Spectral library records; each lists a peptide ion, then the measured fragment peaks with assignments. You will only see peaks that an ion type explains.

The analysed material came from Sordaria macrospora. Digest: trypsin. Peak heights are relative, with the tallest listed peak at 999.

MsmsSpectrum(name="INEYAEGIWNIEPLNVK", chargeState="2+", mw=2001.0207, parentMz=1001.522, data={570.361: (999, "y5"), 1112.613: (881, "y9"), 1282.718: (502, "y11"), 357.176: (314, "b3"), 1411.762: (293, "y12"), 926.532: (279, "y8"), 228.134: (259, "b2"), 1482.800: (246, "y13"), 699.405: (220, "y6"), 681.391: (163, "y6-H2O"), 244.093: (141, "internal-NE"), 325.187: (138, "internal-PLN"), 407.156: (134, "internal-NEY"), 812.484: (133, "y7"), 890.438: (126, "b8"), 360.224: (120, "y3"), 478.193: (113, "internal-NEYA"), 777.338: (84, "b7"), 760.315: (82, "b7-NH3"), 340.149: (81, "b3-NH3"), 424.256: (78, "internal-PLNV"), 1645.851: (76, "y14"), 258.108: (75, "internal-AEG"), 246.180: (69, "y2"), 343.199: (52, "y3-NH3")})
How sure: very high

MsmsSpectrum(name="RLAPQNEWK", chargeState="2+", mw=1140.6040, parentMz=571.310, data={809.426: (999, "b7"), 159.091: (522, "W immonium"), 333.192: (379, "y2"), 781.432: (317, "a7"), 147.113: (270, "y1"), 995.509: (233, "b8"), 129.102: (219, "y1-H2O"), 341.229: (208, "b3"), 680.382: (199, "b6"), 566.340: (174, "b5"), 130.086: (168, "y1-NH3"), 84.081: (150, "K-NH3 immonium"), 562.797: (116, "p-NH3^2+"), 967.507: (114, "y8-H2O"), 801.391: (89, "y6"), 792.398: (82, "b7-NH3"), 102.055: (70, "E immonium"), 316.167: (70, "y2-NH3"), 469.205: (48, "internal-PQNE"), 313.234: (47, "a3"), 562.302: (41, "p-H2O^2+"), 576.279: (40, "y4"), 444.224: (40, "y3-H2O"), 538.344: (38, "a5"), 244.093: (32, "internal-NE"), 498.256: (29, "b8^2+"), 405.216: (28, "b7^2+"), 84.045: (27, "E-H2O immonium"), 270.192: (26, "b2"), 315.182: (21, "y2-H2O"), 872.424: (21, "y7"), 663.353: (20, "b6-NH3"), 462.236: (16, "y3"), 340.161: (15, "internal-PQN"), 87.056: (14, "N immonium"), 340.694: (14, "b6^2+"), 86.097: (14, "L/I immonium"), 489.740: (14, "b8-NH3^2+"), 226.119: (12, "internal-PQ"), 226.083: (12, "internal-NE-H2O"), 112.088: (11, "R-NH3 immonium"), 655.281: (11, "internal-PQNEW"), 784.366: (11, "y6-NH3"), 791.419: (10, "b7-H2O")})
How sure: very high